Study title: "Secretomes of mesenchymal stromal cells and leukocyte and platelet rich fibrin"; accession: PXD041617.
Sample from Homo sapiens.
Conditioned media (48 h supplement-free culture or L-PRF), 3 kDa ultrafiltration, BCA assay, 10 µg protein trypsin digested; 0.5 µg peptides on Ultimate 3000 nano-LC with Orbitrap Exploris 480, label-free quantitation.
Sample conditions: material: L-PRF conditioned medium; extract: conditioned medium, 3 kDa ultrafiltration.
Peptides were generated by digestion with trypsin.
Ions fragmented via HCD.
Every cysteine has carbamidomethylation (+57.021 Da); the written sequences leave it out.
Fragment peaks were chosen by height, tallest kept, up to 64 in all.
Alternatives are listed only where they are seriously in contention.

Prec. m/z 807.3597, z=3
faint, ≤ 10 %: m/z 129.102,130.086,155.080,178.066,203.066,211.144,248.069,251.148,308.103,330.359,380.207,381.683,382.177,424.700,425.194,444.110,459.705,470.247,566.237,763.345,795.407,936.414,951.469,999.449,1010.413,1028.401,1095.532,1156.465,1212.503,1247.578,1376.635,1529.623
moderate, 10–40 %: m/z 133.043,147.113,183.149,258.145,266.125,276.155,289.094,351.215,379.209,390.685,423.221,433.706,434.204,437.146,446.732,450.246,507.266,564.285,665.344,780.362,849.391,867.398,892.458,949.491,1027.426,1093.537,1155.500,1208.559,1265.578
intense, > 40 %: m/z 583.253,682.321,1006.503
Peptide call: AGHLAGGTDSCQGDSGGPLVCFEK, probability 0.99
Modified residues: only the fixed ones; Chemical formula: C99H154N30O37S2; Calculated monoisotopic mass: 2419.0533 Da; Bond coverage: 21 of 23; Organism: Homo sapiens; Precursor neutral mass: 2419.057 Da; Termini: one end was not made by the enzyme; Residues whose order the peaks leave open: A1-H3
Peaks accounted for: 129.10 = y1-H2O; 130.09 = y1-NH3; 133.04 = C(cam) immonium; 147.11 = y1; 155.08 = internal GP; 183.15 = internal PL-CO; 203.07 = internal DS; 211.14 = internal PL; 248.07 = internal SC; 251.15 = internal HL; 258.15 = y2-H2O; 266.13 = b3; 276.16 = y2; 289.09 = internal CQ; 308.10 = internal CF; 351.22 = a4; 379.21 = b4; 381.68 = b9-H2O++; 390.69 = b9++; 423.22 = y3; 425.19 = b10-H2O++; 434.20 = b10++; 437.15 = internal CFE; 446.73 = y7++; 450.25 = b5; 507.27 = b6; 564.29 = b7; 583.25 = y4; 665.34 = b8; 682.32 = y5; 780.36 = b9; 795.41 = y6; 849.39 = b10-H2O; 867.40 = b10; 892.46 = y7; 949.49 = y8; 1006.50 = y9; 1027.43 = b11; 1093.54 = y10; 1208.56 = y11; 1212.50 = b13; 1247.58 = y12-H2O; 1265.58 = y12